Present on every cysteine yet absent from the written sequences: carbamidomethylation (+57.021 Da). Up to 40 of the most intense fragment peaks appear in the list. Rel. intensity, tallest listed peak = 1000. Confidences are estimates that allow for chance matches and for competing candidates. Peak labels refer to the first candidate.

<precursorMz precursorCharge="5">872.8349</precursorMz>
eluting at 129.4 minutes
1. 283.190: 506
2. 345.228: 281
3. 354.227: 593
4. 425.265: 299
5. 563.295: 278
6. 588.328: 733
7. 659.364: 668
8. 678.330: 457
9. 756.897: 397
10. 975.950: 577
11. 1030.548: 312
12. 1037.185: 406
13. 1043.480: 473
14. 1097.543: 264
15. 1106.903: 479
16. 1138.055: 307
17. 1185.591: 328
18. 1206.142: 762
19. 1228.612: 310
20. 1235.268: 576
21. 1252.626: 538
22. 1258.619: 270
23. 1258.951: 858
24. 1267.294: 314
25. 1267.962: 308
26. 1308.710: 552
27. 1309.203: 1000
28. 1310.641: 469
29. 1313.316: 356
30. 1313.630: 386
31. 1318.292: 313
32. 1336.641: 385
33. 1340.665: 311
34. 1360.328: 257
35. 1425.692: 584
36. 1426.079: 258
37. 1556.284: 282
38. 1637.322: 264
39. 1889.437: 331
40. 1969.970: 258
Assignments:
ion	m/z
c(2)+	283.190
z(3)+	345.228
c(3)+	354.227
c(4)+	425.265
z(5)+	563.295
c(5)+	588.328
c(6)+	659.364
z(6)+	678.330
z(13)++	756.897
z(16)++	975.950
z(27)+++	1037.185
z(9)+	1043.480
c(28)+++	1106.903
c(21)++	1206.142
c(31)+++	1228.612
c(10)+	1252.626
z(32)+++	1258.619
z(32)+++ isotope	1258.951
c(33)+++	1310.641
z(34)+++	1336.641
z(35)+++	1360.328
Possible sequences:
- KHAAYAWPFYKPVDVEALGLHDYCDIIKHPMDMSTIK (0.90)
PTMs: only the fixed ones
Molecular formula: C201H299N49O54S3
Calculated mass: 4359.1319 Da
Precursor error: +1.4 ppm
Cleavages seen: 13 of 36
Protein match: Bromodomain-containing protein 4 (BRD4, O60885)
Protein positions: 368-404
Protein's organism: Homo sapiens
Residues whose order the peaks leave open: K1-H2, W7-Y10, K11-H21, D22-C24, D25-K28, H29-M31, T35-K37

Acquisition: The sample originates from Homo sapiens. Sample conditions: strain: HEK293T; material: Myc-BRD4 immunoprecipitate gel band; genotype: overexpression of Myc-BRD4. Digestion protease: trypsin. MS instrument: Orbitrap Fusion Lumos | fragmentation: ETD.